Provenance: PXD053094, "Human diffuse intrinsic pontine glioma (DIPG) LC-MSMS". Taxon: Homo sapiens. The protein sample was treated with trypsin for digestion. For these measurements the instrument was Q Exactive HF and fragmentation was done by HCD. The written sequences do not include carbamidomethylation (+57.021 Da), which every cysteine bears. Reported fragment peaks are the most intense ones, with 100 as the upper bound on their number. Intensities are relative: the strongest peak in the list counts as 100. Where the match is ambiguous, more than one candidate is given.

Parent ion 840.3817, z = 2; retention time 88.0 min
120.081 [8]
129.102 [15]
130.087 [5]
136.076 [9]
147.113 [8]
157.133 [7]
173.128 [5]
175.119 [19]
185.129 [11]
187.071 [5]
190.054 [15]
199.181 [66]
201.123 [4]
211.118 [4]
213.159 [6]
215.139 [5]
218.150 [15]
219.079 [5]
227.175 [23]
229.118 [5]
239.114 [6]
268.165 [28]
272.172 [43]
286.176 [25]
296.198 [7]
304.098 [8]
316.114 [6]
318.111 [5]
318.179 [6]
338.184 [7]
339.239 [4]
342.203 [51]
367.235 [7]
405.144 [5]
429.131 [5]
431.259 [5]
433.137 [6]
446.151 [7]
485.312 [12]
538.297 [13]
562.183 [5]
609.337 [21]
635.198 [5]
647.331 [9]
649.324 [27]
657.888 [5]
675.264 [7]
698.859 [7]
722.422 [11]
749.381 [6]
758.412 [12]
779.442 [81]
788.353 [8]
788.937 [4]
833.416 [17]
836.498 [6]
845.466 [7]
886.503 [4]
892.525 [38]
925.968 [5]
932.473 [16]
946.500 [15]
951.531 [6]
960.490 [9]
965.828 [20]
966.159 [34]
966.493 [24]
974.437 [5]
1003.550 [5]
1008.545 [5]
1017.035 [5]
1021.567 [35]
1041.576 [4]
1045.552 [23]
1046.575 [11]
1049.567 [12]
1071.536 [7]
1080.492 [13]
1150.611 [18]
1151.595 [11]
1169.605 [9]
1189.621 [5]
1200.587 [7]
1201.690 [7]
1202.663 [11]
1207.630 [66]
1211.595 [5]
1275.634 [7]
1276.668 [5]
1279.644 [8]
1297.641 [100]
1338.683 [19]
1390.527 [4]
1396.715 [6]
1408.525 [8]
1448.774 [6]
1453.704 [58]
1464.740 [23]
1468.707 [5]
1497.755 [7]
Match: [Acetyl]-M[Oxidation]QSDDVIWDTLGNK (strong, 90%)
PTMs: acetylation on the N-terminus and oxidation on M1
Monoisotopic mass: 1678.7509 Da
Intensity explained: 10%
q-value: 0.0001
Taxon: Homo sapiens
Observed mass: 1678.749 Da
Order taken from the database: D9-T10, G12-N13
Peak assignments: 129.102 -> y1-H2O | 130.087 -> y1-NH3 | 147.113 -> y1 | 190.054 -> b1 | 318.111 -> b2 | 318.179 -> y3 | 405.144 -> b3 | 431.259 -> y4 | 635.198 -> b5 | 647.331 -> y6 | 833.416 -> y7 | 946.500 -> y8 | 1045.552 -> y9 | 1275.634 -> y11